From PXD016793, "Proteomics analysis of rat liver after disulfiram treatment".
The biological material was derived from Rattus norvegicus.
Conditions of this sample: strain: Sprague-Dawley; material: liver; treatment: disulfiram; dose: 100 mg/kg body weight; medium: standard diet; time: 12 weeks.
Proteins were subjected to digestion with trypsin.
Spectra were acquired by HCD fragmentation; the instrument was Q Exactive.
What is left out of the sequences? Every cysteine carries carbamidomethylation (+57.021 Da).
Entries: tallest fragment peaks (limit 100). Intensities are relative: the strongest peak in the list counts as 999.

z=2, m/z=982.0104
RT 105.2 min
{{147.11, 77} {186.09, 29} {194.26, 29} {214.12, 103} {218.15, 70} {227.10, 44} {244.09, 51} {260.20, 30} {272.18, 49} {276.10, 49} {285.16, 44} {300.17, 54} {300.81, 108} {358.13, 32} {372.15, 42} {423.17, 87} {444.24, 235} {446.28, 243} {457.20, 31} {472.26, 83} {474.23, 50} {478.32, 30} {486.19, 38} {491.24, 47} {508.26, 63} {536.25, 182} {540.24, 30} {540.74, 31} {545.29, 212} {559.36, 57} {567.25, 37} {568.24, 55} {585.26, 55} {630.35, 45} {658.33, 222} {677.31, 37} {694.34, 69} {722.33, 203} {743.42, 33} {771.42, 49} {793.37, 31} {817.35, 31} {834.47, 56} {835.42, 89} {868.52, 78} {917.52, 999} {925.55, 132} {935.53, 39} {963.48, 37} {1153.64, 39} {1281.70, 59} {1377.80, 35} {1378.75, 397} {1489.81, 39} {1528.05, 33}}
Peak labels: y1 +K at 147.11, y2 +A at 218.15, y4 +PQ[Deamidated] at 444.24, y5 +T at 545.29, y8 +PLI at 868.52, y9 +G at 925.55, y11 +DL at 1153.64, y13 +GA at 1281.70, y14 +P at 1378.75, b2 +VN at 214.12, b3 +A at 285.16, b5 +GD at 457.20, b6 +Q at 585.26, y15-17 at 1489.81, b6-18 at 567.25, b6-17 at 568.24, int(AGD) at 244.09, int(NAGD) at 358.13, int(AGDQ) at 372.15
Assignment: VNAGDQPGADLGPLITPQ[Deamidated]AK, confident, 98%
Molecular formula: C85H139N23O30
Theoretical neutral mass: 1962.0058 Da
Precursor mass error: +0.2 ppm
Bonds covered: 12 of 19
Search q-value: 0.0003
From protein: Methylmalonate-semialdehyde/malonate-semialdehyde dehydrogenase [acylating], mitochondrial (Aldh6a1, Q02253)
Residues: 345-364
Neutral mass: 1962.006 Da